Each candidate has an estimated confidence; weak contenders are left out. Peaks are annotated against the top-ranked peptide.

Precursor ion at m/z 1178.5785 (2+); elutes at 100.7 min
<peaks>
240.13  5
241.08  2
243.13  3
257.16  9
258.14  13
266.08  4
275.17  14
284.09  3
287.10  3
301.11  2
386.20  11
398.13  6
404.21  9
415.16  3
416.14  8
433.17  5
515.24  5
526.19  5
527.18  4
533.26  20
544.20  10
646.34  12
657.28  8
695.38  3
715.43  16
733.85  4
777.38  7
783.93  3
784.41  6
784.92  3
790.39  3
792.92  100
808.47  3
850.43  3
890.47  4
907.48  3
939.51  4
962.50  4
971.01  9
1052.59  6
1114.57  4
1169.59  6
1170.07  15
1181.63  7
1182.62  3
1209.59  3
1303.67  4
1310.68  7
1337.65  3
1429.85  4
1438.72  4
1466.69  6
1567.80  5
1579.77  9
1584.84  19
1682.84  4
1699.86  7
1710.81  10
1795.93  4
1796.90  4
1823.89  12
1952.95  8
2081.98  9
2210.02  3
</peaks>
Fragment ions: 275.17 is y2 +QK, 404.21 is y3 +E, 533.26 is y4 +E, 646.34 is y5 +I, 777.38 is y6 +M, 890.47 is y7 +L, 1303.67 is y10 +RQE, 1584.84 is y13 +PAL, 792.92 is y13 2+, 1699.86 is y14 +D, 850.43 is y14 2+, 971.01 is y16 2+ +QI, 301.11 is b3 +(ac)-SGN, 416.14 is b4 +D, 544.20 is b5 +Q, 657.28 is b6 +I, 1209.59 is b11, 1337.65 is b12 +Q, 1466.69 is b13 +E, 733.85 is b13 2+, 1579.77 is b14 +L, 790.39 is b14 2+, 1710.81 is b15 +M, 1823.89 is b16 +I, 1952.95 is b17 +E, 2081.98 is b18 +E, 2210.02 is b19 +Q, 257.16 is y2-H2O, 258.14 is y2-NH3, 386.20 is y3-H2O, 515.24 is y4-H2O, 1567.80 is y13-NH3, 783.93 is y13-H2O 2+, 784.41 is y13-NH3 2+, 1682.84 is y14-NH3, 1795.93 is y15-NH3, 962.50 is y16-NH3 2+, 284.09 is b3-NH3, 398.13 is b4-H2O, 526.19 is b5-H2O, 527.18 is b5-NH3, 1170.07 is prec-NH3 2+, 243.13 is internal EL, 287.10 is internal GND, 415.16 is internal GNDQ, 695.38 is internal PALRQE
Best hit: (ac)-SGNDQIDPALRQELMIEEQK (99%)
Mass error: +2.0 ppm
Matched intensity: 83%
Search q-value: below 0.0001
Observed mass: 2355.142 Da
Order not shown by the fragments: S1-N3, P8-L10

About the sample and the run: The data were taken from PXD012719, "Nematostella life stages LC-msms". The analysed material came from Nematostella vectensis. The study compares proteomes, especially toxin abundances, across life stages of the sea anemone Nematostella vectensis. Unfertilized eggs (4 replicates) were re-run separately from other stages to avoid carry-over of abundant adult toxins, and one adult female sample was re-run for comparability with the earlier dataset. Digestion enzyme: trypsin. Precursors were fragmented using HCD; instrument: Q Exactive.